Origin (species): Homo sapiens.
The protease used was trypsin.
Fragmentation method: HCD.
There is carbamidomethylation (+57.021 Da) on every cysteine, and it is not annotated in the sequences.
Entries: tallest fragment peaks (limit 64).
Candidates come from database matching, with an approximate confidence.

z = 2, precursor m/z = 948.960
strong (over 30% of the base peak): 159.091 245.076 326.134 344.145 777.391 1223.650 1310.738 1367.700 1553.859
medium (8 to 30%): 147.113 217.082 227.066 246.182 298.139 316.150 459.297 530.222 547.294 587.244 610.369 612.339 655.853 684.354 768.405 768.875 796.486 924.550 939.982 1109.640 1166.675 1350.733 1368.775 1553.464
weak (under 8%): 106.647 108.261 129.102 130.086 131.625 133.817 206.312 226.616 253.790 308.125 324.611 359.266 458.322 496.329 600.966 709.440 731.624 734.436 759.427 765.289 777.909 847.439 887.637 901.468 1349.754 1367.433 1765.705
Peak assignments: 147.11 [y1] | 246.18 [y2] | 359.27 [y3] | 496.33 [y4] | 610.37 [y5] | 709.44 [y6] | 1223.65 [y12] | 612.34 [y12(2+)] | 655.85 [y13(2+)] | 1367.70 [y14] | 684.35 [y14(2+)] | 777.39 [y15(2+)] | 245.08 [b2] | 344.15 [b3] | 530.22 [b4] | 587.24 [b5] | 129.10 [y1-18] | 130.09 [y1-17] | 768.88 [y15-17(2+)] | 227.07 [b2-18] | 326.13 [b3-18] | 217.08 [a2] | 316.15 [a3] | 159.09 [imm. W]
Ranking:
  [Acetyl]-DSVWGSGGGQQSVNHLVK	99%
Molecular formula: C81H125N25O28 | Explained intensity: 64% | Protein match: Programmed cell death protein 4 (PDCD4, Q53EL6) | Protein positions: 312-329 | Order not shown by the fragments: D1-S2, G7-S12